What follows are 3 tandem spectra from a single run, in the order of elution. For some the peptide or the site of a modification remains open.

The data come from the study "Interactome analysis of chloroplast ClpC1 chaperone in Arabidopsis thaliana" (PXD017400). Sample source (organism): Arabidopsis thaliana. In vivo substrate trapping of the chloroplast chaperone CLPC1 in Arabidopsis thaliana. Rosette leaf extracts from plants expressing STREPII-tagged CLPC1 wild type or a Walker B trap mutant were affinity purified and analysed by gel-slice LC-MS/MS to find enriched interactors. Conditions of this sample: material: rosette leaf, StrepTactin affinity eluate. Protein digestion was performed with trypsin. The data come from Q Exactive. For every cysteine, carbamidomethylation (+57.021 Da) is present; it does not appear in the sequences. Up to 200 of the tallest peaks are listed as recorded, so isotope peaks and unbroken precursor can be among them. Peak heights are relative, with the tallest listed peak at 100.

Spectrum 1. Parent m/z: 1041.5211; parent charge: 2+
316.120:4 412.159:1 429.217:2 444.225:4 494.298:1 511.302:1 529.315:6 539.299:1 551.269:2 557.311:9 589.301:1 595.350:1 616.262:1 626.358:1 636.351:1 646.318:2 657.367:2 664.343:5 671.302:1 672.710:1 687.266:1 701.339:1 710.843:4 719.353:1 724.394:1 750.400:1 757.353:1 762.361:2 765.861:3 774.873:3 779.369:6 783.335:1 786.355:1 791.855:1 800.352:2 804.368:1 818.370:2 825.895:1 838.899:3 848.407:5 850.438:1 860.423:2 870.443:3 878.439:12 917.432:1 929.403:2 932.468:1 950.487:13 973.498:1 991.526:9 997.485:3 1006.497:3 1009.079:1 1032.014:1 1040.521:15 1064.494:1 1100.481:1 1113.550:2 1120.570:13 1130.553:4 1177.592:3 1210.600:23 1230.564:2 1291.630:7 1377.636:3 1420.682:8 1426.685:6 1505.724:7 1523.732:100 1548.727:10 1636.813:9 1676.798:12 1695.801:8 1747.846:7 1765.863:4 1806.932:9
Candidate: KWEIPSEPYPEETSLFK selected as M+2 (99%)
Modifications: none
Share of listed intensity explained: 57%
Neutral mass: 2081.028 Da (M+2 peak)
Assignments:
| m/z | ion |
|---|---|
| 494.30 | y4 |
| 595.35 | y5 |
| 724.39 | y6 |
| 950.49 | y8 |
| 1113.55 | y9 |
| 1210.60 | y10 |
| 1426.69 | y12 |
| 1523.73 | y13 |
| 762.36 | y13(2+) |
| 1636.81 | y14 |
| 1765.86 | y15 |
| 444.23 | b3 |
| 557.31 | b4 |
| 870.44 | b7 |
| 1130.55 | b9 |
| 932.47 | y8-H2O |
| 1505.72 | y13-H2O |
| 1747.85 | y15-H2O |
| 539.30 | b4-H2O |
| 636.35 | b5-H2O |
| 529.32 | a4 |
| 1032.01 | precursor-NH3(2+) |
| 1040.52 | precursor(2+) |
| 429.22 | WEI internal |
| 616.26 | PYPEE internal |
| 671.30 | PSEPYP internal |

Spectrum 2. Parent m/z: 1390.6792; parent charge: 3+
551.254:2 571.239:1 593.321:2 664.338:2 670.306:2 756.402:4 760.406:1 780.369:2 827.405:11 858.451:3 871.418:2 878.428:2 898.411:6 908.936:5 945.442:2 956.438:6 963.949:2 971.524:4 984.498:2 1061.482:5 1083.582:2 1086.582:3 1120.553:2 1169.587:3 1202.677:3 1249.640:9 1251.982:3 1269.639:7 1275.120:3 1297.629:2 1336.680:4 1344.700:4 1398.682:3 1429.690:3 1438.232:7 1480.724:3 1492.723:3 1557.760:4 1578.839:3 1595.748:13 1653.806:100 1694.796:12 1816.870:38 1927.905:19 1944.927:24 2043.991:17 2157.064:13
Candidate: VVTSDLKDIDYSSGDVCGVLVQYPGTEGEVLDYAEFVK selected as M+3 (99%)
Modifications: only the fixed ones
Share of listed intensity explained: 84%
Neutral mass: 4169.016 Da (M+3 peak)
Assignments:
| m/z | ion |
|---|---|
| 593.32 | y5 |
| 756.40 | y6 |
| 871.42 | y7 |
| 984.50 | y8 |
| 1083.58 | y9 |
| 1269.64 | y11 |
| 1398.68 | y12 |
| 1653.81 | y15 |
| 827.41 | y15(2+) |
| 1816.87 | y16 |
| 908.94 | y16(2+) |
| 1944.93 | y17 |
| 2043.99 | y18 |
| 2157.06 | y19 |
| 858.45 | b8 |
| 971.52 | b9 |
| 1086.58 | b10 |
| 1249.64 | b11 |
| 1336.68 | b12 |
| 1480.72 | b14 |
| 1595.75 | b15 |
| 1694.80 | b16 |
| 956.44 | b18(2+) |
| 1927.91 | y17-NH3 |
| 963.95 | y17-H2O(2+) |
| 1297.63 | b24-NH3(2+) |
| 571.24 | PGTEGE internal |

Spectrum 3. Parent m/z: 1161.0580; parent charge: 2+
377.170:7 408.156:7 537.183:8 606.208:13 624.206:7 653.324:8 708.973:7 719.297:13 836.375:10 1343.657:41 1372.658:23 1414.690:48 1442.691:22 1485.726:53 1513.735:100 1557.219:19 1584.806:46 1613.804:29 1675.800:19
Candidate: (fo)-YTDESLVAAAQLSYQYISDR (30%); else YT(fo)DESLVAAAQLSYQYISDR (5%); else another sequence or form (65%)
The site of the modification is ambiguous.
Neutral mass: 2320.101 Da
Assignments (first sequence):
| m/z | ion |
|---|---|
| 377.17 | y3 |
| 653.32 | y5 |
| 1343.66 | y11 |
| 1414.69 | y12 |
| 1485.73 | y13 |
| 1584.81 | y14 |
| 537.18 | b4 |
| 624.21 | b5 |
| 836.38 | b7 |
| 606.21 | b5-H2O |
| 719.30 | b6-H2O |